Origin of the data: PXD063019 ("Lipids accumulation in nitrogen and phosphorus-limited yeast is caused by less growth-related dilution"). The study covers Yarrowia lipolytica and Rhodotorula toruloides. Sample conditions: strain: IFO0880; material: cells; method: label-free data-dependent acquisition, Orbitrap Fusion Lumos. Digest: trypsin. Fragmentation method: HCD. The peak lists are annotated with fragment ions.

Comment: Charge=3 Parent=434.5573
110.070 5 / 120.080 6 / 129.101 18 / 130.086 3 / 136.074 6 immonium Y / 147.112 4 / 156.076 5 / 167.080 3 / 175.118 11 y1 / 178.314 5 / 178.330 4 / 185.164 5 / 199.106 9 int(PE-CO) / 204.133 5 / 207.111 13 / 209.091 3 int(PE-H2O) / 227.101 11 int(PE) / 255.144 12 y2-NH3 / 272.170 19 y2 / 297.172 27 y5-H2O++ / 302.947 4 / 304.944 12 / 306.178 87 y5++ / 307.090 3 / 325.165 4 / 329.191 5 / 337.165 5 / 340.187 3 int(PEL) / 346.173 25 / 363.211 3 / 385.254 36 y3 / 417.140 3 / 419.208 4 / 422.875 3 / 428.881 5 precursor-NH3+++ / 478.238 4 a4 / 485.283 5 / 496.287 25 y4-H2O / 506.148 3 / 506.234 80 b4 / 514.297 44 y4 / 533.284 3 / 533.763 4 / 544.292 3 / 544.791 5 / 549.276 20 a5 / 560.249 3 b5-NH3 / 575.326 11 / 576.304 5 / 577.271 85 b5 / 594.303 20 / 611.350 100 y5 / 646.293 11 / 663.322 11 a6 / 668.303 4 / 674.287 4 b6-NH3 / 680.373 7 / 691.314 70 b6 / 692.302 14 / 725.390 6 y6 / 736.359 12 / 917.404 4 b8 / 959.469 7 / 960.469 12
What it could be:
1) RYDAANPELPR 0.99
Intensity explained: 72%; Bonds covered: 7 of 10; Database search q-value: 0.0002; Measured neutral mass: 1300.650 Da; Order not fixed by the main ion series: R1-A4